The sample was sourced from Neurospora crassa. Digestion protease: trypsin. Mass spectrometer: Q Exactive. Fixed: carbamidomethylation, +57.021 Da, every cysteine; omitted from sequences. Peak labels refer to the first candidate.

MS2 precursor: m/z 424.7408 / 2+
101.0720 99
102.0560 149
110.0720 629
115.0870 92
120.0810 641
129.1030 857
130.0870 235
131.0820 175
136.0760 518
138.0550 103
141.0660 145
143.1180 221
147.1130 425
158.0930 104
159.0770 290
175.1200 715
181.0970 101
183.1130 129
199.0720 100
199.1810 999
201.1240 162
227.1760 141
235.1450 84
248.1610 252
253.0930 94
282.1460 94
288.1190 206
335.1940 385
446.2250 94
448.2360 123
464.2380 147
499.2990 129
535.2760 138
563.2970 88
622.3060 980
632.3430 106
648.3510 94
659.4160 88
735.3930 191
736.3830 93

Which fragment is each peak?
102.0560 immonium E
129.1030 y1-H2O
130.0870 y1-NH3
147.1130 y1
199.1810 a2
227.1760 b2
248.1610 y2
288.1190 int(SAE)
335.1940 y3
446.2250 y4-H2O
464.2380 y4
535.2760 y5
622.3060 y6
735.3930 y7

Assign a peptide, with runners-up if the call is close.
LLSAESTK, probability 99%

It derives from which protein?
Aldose reductase (gcy-3, Q7RY53), residues 186 to 193.

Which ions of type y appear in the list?
y1, y2, y3, y4, y5, y6 and y7.

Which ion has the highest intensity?
At m/z 199.1810 the ion is a2, which denotes the first 2 residues (LL), charge 1+, minus CO.

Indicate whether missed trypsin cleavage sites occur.
Zero missed sites.